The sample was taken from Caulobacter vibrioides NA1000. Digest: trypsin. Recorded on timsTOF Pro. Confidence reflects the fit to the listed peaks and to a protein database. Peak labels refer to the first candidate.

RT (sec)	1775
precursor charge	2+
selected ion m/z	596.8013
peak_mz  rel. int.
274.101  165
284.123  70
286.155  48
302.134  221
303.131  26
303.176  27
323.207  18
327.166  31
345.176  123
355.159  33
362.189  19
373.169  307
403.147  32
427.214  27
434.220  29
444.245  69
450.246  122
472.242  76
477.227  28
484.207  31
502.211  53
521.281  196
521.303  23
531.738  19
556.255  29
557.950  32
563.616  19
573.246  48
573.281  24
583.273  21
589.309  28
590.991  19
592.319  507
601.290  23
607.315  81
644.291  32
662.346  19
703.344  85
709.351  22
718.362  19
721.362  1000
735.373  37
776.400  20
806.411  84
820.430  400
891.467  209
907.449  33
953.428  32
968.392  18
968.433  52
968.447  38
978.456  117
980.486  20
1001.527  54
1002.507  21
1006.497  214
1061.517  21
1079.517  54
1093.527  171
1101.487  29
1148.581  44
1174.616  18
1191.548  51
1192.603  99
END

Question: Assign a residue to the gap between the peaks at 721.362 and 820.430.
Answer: A residue mass of 99.068, that of valine (V), matches the observed gap of 99.068.

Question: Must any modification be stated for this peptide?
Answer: None.

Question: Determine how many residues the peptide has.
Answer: 11 residues.

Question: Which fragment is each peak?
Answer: {"721.362": "y6", "592.319": "y5", "820.430": "y7", "373.169": "b4", "302.134": "b3", "1006.497": "y9", "891.467": "y8", "521.281": "y4", "1093.527": "y10", "274.101": "int. SDA", "345.176": "a4", "450.246": "y3", "703.344": "y6-H2O", "472.242": "b5", "284.123": "b3-H2O", "444.245": "a5", "355.159": "b4-H2O", "303.176": "y2", "583.273": "b6-H2O"}

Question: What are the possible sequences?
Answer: VSDAVEAAFQR 99%

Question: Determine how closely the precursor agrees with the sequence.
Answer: Error -0.3 ppm vs. calculated m/z 596.8015.

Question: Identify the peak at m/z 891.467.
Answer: That's y8 at m/z 891.467, in other words the last 8 residues (AVEAAFQR), charge 1+.